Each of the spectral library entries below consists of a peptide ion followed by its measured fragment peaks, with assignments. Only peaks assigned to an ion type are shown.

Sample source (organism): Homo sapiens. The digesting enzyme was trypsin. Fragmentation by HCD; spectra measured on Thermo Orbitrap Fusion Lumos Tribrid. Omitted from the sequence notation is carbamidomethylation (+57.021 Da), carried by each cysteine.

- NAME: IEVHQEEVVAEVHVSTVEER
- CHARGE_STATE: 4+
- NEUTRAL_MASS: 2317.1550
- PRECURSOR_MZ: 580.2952
peak_mz | relative abundance [%] | ion
720.3521 | 100 | y6
110.0710 | 77 | H immonium
819.4207 | 76 | y7
171.1488 | 64 | VV-CO internal
956.4808 | 53 | y8
237.1339 | 43 | VH internal
478.7444 | 34 | y8++
215.1389 | 31 | a2
866.4100 | 31 | b7 isotope
865.4034 | 30 | b7
304.1613 | 28 | y2
199.1437 | 26 | VV internal
173.1278 | 21 | TV-CO internal
366.1773 | 20 | EVH internal
736.3607 | 20 | b6
243.1338 | 18 | b2
633.3162 | 18 | y5
209.1396 | 18 | VH-CO internal
175.1186 | 17 | y1
300.1554 | 16 | VAE internal
628.3194 | 16 | y11++
494.2356 | 14 | EVHQ internal
201.1234 | 13 | TV internal
677.8583 | 12 | y12++
528.2769 | 11 | y9++
201.0850 | 11 | AE internal
437.2134 | 10 | AEVH internal
266.1251 | 9 | HQ internal
1256.6350 | 8 | y11 isotope
1255.6356 | 8 | y11
584.2841 | 8 | y10-NH3++
592.7978 | 8 | y10++
183.1132 | 8 | TV-H2O internal
Chance of being right: 99%

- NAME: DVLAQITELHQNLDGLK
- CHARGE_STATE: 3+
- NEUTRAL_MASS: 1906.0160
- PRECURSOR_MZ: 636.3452
peak_mz | relative abundance [%] | ion
187.1073 | 100 | a2
215.1022 | 42 | b2
924.4925 | 24 | y8
200.1026 | 21 | AQ internal
317.2184 | 18 | y3
1267.6656 | 15 | y11
328.1863 | 13 | b3
659.3733 | 13 | y6
313.1876 | 13 | LAQ internal
787.4318 | 12 | y7
147.1125 | 12 | y1
634.3346 | 11 | y11++
110.0709 | 11 | H immonium
214.1548 | 9 | QI-CO internal
746.3991 | 9 | y13-NH3++
770.4053 | 8 | y7-NH3
690.8802 | 8 | y12++
157.1331 | 8 | LA-CO internal
185.1280 | 8 | LA internal
129.1020 | 8 | y1-H2O
130.0860 | 7 | y1-NH3
197.1278 | 7 | IT-H2O internal
1037.5775 | 7 | y9
462.7510 | 7 | y8++
790.9276 | 6 | y14++ isotope
1380.7542 | 5 | y12
1166.6257 | 5 | y10
231.0978 | 5 | TE internal
790.4273 | 5 | y14++
432.2451 | 5 | y4
745.9038 | 5 | y13-H2O++
769.4241 | 5 | y7-H2O
519.2920 | 4 | y9++
215.1391 | 4 | IT internal
493.2536 | 3 | LHQN internal
583.8107 | 3 | y10++
242.1498 | 3 | QI internal
481.2405 | 3 | TELH internal
906.4769 | 3 | y8-H2O
545.3323 | 3 | y5
Chance of being right: 99%

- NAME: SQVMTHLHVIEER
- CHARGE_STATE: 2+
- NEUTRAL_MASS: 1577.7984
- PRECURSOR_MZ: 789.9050
peak_mz | relative abundance [%] | ion
782.4108 | 100 | y6
216.0974 | 71 | b2
1032.5605 | 45 | y8
895.5016 | 44 | y7
304.1632 | 38 | y2
1133.6238 | 30 | y9
645.3560 | 30 | y5
315.1644 | 27 | b3
251.1512 | 23 | HL internal
110.0712 | 23 | H immonium
175.1185 | 22 | y1
Chance of being right: 99%